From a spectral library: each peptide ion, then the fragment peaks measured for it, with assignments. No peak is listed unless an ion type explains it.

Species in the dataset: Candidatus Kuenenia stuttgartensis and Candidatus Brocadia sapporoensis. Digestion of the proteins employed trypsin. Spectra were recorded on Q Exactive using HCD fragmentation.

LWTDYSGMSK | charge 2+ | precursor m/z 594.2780
84.08 43 imm K-NH3
86.10 100 imm L/I
104.05 8 imm M
129.10 48 y1-H2O
130.09 12 y1-NH3
136.08 40 imm Y
147.11 20 y1
159.09 21 imm W
234.15 11 y2
272.18 25 a2
300.17 10 b2
422.21 8 y4
509.24 8 y5
672.31 8 y6
787.33 6 y7
888.38 14 y8
Confidence: high

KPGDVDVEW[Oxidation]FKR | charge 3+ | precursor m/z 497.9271
120.08 64 imm F
175.12 100 y1
270.11 89 internal PGD
303.22 31 y2
369.18 25 internal PGDV
382.20 19 y5-H2O++
450.28 64 y3
478.25 19 internal W[Oxidation]FK
484.21 55 internal PGDVD
612.30 51 b6
652.36 85 y4
682.34 24 y11++
711.37 20 b7
763.39 17 y5-H2O
781.40 74 y5
840.41 19 b8
880.47 43 y6
995.50 50 y7
1266.62 28 y10
Confidence: fairly high

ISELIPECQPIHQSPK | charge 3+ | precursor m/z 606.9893
129.10 53 y1-H2O
130.09 13 y1-NH3
147.11 23 y1
173.13 30 a2
183.11 28 b2-H2O
199.11 35 internal PE-CO
201.12 36 b2
215.14 22 internal EL-CO
217.08 54 internal SE
227.10 42 internal PE
243.13 23 internal EL
244.17 25 y2
312.16 45 b3-H2O
330.11 18 internal PEC
330.17 100 b3
415.26 11 a4
443.25 23 b4
458.17 23 internal PECQ
596.32 24 y5
632.31 45 y11++
806.46 52 y7
1037.53 23 y9
1263.62 38 y11
Confidence: high